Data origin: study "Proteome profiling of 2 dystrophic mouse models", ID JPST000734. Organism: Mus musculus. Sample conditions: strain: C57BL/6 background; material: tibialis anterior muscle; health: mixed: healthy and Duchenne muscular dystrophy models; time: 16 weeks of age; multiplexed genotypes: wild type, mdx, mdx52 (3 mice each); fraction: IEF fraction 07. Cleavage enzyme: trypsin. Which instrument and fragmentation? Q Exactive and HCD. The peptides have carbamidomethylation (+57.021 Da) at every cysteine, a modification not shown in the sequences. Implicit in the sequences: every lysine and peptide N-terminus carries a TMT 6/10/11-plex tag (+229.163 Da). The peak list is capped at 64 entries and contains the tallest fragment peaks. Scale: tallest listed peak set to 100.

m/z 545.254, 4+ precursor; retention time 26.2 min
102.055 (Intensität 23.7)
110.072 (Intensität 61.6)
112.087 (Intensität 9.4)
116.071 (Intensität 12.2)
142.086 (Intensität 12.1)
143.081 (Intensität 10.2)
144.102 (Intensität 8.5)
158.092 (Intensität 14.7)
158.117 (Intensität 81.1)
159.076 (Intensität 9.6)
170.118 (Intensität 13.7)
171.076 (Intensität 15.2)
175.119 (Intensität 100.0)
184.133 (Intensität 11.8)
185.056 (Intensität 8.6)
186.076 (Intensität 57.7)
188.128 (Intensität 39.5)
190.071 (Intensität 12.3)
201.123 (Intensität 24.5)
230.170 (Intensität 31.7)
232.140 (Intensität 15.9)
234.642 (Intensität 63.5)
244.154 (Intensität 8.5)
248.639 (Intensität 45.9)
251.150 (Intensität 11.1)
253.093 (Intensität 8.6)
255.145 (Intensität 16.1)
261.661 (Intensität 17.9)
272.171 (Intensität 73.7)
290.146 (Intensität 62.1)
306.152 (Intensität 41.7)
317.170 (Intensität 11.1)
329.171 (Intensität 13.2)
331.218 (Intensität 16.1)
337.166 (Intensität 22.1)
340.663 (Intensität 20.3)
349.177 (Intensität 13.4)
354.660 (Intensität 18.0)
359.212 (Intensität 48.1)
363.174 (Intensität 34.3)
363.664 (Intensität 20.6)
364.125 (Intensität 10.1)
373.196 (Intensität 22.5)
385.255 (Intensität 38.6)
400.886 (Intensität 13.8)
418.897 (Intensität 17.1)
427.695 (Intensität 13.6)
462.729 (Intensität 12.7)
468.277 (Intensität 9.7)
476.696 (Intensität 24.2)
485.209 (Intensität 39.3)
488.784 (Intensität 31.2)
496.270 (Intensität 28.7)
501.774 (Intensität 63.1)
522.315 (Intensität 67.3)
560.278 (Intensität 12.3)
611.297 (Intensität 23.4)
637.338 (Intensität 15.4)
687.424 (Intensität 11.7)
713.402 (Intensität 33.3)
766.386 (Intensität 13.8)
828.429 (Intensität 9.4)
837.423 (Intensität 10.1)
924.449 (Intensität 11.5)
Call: EHDNEDLGDSAEN[Deamidated]HLPR
Match probability: 0.99
Theoretical neutral mass: 2176.9824 Da
Cleavages seen: 14 of 16
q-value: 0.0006
From protein: Histidine-rich calcium-binding protein (Hrc, Q9WVE4)
Position in protein: 120-136
Precursor neutral mass: 2176.987 Da
Annotated peaks: 175.119 is y1 | 272.171 is y2 | 385.255 is y3 | 522.315 is y4 | 261.661 is y4++ | 637.338 is y5 | 766.386 is y6 | 837.423 is y7 | 924.449 is y8 | 462.729 is y8++ | 359.212 is b1 | 496.270 is b2 | 248.639 is b2++ | 611.297 is b3 | 306.152 is b3++ | 363.174 is b4++ | 427.695 is b5++ | 485.209 is b6++ | 158.092 is y1-NH3 | 255.145 is y2-NH3 | 354.660 is b4-NH3++ | 476.696 is b6-NH3++ | 331.218 is a1 | 468.277 is a2 | 159.076 is int(SA) | 251.150 is int(HL) | 253.093 is int(HD) | 102.055 is immonium E | 110.072 is immonium H | 112.087 is immonium R-NH3 | 230.170 is tag ion